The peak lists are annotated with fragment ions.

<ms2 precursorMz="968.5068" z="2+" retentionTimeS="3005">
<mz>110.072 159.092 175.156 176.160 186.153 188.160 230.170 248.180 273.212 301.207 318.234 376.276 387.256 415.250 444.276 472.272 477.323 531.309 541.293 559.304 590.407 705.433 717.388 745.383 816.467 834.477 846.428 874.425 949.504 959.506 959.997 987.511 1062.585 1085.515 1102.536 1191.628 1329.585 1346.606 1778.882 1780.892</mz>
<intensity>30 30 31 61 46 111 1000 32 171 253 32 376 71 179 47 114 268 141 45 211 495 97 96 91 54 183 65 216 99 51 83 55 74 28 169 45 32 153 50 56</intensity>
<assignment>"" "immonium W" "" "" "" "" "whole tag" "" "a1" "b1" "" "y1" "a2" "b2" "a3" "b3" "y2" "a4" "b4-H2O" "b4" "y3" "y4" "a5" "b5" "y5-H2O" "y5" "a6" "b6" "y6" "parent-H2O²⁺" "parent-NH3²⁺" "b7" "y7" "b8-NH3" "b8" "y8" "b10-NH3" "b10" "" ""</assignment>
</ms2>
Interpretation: (+229.16)-ANGSWELDEDLTK(+229.16)
Certainty: almost certain
Alternative assignments: none in contention
Molecular formula: C79[13C]8H136N18[15N]2O29; Calculated monoisotopic mass: 1934.9991 Da; Precursor mass error: -0.0 ppm; Share of listed intensity explained: 92%; Bonds covered: 12 of 12; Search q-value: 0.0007; Source protein: von Willebrand factor A domain-containing protein 5A (Vwa5a, Q99KC8); Taxon: Mus musculus; Neutral mass: 1934.999 Da

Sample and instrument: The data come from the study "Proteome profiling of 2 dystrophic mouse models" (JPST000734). This one is from Mus musculus. The peptides come from proteins digested with trypsin. Which instrument and fragmentation? Q Exactive and HCD.